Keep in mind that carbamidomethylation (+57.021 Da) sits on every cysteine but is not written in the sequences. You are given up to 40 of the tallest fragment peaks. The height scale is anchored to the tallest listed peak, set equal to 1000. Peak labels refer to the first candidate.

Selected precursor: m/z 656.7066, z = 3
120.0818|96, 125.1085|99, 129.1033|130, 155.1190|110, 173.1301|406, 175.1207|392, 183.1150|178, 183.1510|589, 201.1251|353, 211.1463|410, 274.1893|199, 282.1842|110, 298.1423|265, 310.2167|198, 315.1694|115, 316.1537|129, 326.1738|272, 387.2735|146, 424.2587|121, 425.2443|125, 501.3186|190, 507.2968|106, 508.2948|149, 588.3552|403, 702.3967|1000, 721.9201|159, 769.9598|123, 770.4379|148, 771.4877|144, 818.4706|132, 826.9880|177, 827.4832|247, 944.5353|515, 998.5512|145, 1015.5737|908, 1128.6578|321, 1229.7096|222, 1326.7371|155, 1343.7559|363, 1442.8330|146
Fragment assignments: 387.2735: y3 +VRL, 944.5353: y8, 1015.5737: y9 +A, 508.2948: y9^2, 1128.6578: y10 +L, 1229.7096: y11 +T, 1343.7559: y12 +N, 1442.8330: y13 +V, 721.9201: y13^2, 826.9880: y15^2 +PI, 201.1251: b2 +LS, 316.1537: b3 +D, 998.5512: y9-NH3, 1326.7371: y12-NH3, 769.9598: y14-NH3^2, 818.4706: y15-NH3^2, 183.1150: b2-H2O, 298.1423: b3-H2O, 173.1301: a2, 827.4832: y15^2 isotope
Top candidate: LSDPIVNTLAKN(deam)SNLVRL
Probability: 45%
Could also be: LSDPIVNTLAKNSN(deam)LVRL (confidence 40%)
Protein match: S-phase kinase-associated protein 2 (SKP2, Q13309)
Protein's organism: Homo sapiens

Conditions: The sample analysed here came from Homo sapiens. The experiment used HCD for fragmentation.